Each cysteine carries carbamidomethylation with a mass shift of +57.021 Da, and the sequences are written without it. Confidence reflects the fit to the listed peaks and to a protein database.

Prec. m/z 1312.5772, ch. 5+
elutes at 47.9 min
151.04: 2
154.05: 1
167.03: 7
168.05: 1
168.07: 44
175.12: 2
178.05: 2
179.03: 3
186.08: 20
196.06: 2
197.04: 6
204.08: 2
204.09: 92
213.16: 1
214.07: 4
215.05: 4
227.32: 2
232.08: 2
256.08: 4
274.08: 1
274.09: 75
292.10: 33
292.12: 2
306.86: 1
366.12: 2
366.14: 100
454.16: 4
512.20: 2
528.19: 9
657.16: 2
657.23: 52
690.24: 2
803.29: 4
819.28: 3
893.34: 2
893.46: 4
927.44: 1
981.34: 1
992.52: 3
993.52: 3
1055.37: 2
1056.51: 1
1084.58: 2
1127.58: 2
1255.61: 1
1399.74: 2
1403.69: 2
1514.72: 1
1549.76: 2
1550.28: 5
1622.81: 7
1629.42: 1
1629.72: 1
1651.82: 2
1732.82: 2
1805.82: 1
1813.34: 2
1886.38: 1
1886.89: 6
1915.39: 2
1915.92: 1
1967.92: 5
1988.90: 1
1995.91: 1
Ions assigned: -
Possible sequences: not identified
Observed mass: 6557.850 Da

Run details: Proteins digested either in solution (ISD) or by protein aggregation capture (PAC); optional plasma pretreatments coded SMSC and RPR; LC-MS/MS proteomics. Peptides were produced with trypsin as the protease. Tandem mass spectra were obtained by HCD.